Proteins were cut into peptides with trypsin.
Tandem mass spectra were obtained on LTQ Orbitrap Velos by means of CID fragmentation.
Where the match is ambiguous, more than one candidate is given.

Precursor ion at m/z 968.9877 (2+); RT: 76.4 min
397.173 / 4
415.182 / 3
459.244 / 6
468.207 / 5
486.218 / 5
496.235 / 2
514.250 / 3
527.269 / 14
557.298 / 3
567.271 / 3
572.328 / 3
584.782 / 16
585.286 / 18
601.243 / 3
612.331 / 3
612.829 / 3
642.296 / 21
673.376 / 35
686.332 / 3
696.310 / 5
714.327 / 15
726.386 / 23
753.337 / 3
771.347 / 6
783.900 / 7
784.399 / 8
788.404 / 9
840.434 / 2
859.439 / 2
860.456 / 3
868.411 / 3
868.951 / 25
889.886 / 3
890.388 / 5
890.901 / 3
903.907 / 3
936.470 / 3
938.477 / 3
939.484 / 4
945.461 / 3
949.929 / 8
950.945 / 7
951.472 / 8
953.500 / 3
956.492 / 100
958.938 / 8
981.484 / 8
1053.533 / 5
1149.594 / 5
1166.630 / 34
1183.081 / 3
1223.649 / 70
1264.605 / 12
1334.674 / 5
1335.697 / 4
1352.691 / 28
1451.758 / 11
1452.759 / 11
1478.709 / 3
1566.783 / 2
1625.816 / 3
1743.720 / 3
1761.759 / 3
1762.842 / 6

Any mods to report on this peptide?
No, none.

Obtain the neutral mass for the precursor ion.
With 1.00728 as the proton mass, (m/z − 1.00728) × 2 = 1935.961 Da.

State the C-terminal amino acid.
Arginine [R].

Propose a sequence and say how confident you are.
AEGLDVEGPIPADTLFHR
Conf.: 99%
Other candidates: none found

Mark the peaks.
{"415.182": "internal-EGLD", "459.244": "y3+", "468.207": "b5-H2O+", "486.218": "b5+", "567.271": "b6-H2O+", "572.328": "y4+", "585.286": "b6+", "612.331": "y11++", "612.829": "y11++ iso1", "673.376": "y5+", "686.332": "a7+", "696.310": "b7-H2O+", "714.327": "b7+", "726.386": "y13++", "753.337": "b8-H2O+", "771.347": "b8+", "783.900": "y14++", "784.399": "y14++ iso1", "788.404": "y6+", "840.434": "y15++", "859.439": "y7+", "868.411": "b9+", "868.951": "y16++", "938.477": "y8-H2O+", "956.492": "y8+", "981.484": "b10+", "1166.630": "y10+", "1223.649": "y11+", "1264.605": "b13+", "1334.674": "y12-H2O+", "1352.691": "y12+", "1451.758": "y13+", "1452.759": "y13+ iso1", "1566.783": "y14+", "1625.816": "b16+", "1762.842": "b17+"}